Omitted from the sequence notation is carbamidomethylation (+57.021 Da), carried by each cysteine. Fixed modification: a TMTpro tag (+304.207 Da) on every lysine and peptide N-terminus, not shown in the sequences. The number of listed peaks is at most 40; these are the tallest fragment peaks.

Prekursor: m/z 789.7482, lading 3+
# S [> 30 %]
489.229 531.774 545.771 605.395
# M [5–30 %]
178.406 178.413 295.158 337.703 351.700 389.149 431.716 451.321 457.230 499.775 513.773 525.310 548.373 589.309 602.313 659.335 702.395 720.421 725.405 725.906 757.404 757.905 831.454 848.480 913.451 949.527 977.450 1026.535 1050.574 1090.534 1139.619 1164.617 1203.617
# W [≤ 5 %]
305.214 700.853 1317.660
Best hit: M[Oxidation]HICDIINTTQDGPK
Confidence in the match: confident, 98%
Alternative assignments: -
Modifications: oxidation on M1
Elemental formula: C88[13C]14H169N23[15N]4O32S2
Intensity explained: 72%
Backbone bonds with an ion: 13 of 14
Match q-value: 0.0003
From protein: TOM1-like protein 1 (TOM1L1, O75674)
Location: 36-50
Species: Homo sapiens
Observed mass: 2366.223 Da
Interpreted peaks: [(295.158, "b2^2"), (305.214, "intact tag"), (351.700, "b3^2"), (389.149, "internal-ICD"), (431.716, "b4^2"), (451.321, "y1"), (489.229, "b5^2"), (525.310, "b2-CH4SO"), (545.771, "b6^2"), (548.373, "y2"), (589.309, "b2"), (602.313, "b7^2"), (605.395, "y3"), (659.335, "b8^2"), (700.853, "b9-H2O^2"), (702.395, "b3"), (720.421, "y4"), (831.454, "y5-NH3"), (848.480, "y5"), (913.451, "b5-CH4SO"), (949.527, "y6"), (977.450, "b5"), (1026.535, "b6-CH4SO"), (1050.574, "y7"), (1090.534, "b6"), (1139.619, "b7-CH4SO"), (1164.617, "y8"), (1203.617, "b7"), (1317.660, "b8")]

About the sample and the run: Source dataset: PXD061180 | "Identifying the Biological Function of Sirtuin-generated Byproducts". Sample: Homo sapiens. Sample conditions: strain: HCT116; material: cell lysate; extract: soluble fraction after 48-58 °C heat gradient; multiplexed treatments: water control, O-acetyl-ADP-ribose, ADP-ribose, nicotinamide, NAD, AMP (1 mM each). Cleavage enzyme: trypsin. The measurements used Orbitrap Fusion Lumos as the mass spectrometer and HCD for fragmentation.